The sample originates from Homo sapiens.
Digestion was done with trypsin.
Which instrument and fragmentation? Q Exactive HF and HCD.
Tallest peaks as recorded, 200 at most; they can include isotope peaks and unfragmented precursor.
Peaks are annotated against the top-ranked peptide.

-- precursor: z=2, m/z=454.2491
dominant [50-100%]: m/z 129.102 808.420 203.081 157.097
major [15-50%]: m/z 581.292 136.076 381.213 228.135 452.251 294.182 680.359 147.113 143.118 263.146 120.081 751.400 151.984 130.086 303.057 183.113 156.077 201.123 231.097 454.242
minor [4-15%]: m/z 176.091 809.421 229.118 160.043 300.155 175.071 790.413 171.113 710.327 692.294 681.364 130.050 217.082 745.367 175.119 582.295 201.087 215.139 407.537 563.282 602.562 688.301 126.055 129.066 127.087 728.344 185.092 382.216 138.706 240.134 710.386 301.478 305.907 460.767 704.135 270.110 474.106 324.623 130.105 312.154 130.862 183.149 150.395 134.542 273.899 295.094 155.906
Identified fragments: 147.113 y1+, 294.182 y2+, 381.213 y3+, 452.251 y4+, 581.292 y5+, 680.359 y6+, 751.400 y7+, 808.420 y8+, 157.097 b2+, 228.135 b3+, 130.086 y1-NH3+, 563.282 y5-H2O+, 790.413 y8-H2O+, 129.102 a2+, 129.066 internal-GA, 143.118 internal-AV-CO, 171.113 internal-AV, 201.087 internal-EA, 201.123 internal-VE-CO, 229.118 internal-VE, 300.155 internal-AVE, 120.081 imm(F), 130.105 a2+ M+1, 382.216 y3+ M+1, 582.295 y5+ M+1, 681.364 y6+ M+1, 809.421 y8+ M+1
Possible sequences:
1) VGAVEASFK | firm
Mods: none
Formula: C41H66N10O13
Matched intensity: 59%
Protein match: Pyruvate kinase PKM (PKM, P14618)
Location: 414-422
Precursor neutral mass: 906.484 Da